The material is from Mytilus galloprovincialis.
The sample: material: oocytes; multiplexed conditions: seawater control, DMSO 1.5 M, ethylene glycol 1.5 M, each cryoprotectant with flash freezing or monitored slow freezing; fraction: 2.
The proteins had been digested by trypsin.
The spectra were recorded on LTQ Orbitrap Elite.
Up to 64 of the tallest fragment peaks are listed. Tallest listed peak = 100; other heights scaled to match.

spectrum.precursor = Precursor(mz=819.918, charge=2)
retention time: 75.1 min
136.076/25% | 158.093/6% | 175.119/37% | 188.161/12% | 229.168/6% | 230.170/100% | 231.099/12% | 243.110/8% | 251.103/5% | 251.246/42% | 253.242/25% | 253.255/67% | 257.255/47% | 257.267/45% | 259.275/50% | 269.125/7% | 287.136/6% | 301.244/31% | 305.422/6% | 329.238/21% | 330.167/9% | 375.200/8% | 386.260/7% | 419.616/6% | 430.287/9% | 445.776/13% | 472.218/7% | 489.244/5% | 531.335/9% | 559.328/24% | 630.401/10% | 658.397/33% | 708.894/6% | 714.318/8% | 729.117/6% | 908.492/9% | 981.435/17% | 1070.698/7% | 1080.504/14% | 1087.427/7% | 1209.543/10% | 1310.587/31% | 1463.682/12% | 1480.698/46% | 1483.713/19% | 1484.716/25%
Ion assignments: y1 +R = 175.119; y3 +AE = 375.200; y4 +N = 489.244; y8 = 981.435; y9 +V = 1080.504; y10 +E = 1209.543; y11 +T = 1310.587; b1 +[TMT6plex]-V = 329.238; b2 +T = 430.287; b3 +E = 559.328; b4 +V = 658.397; b6 +YS = 908.492; y1-NH3 = 158.093; y2-NH3 = 287.136; y4-NH3 = 472.218; y6-NH3 = 714.318; a1 = 301.244; a3 = 531.335; a4 = 630.401; int. TEV = 330.167; Y immonium = 136.076; tag ion = 230.170
Candidates: {"[TMT6plex]-VTEVYSNQNAER": "99%"}
Monoisotopic mass: 1637.8212 Da
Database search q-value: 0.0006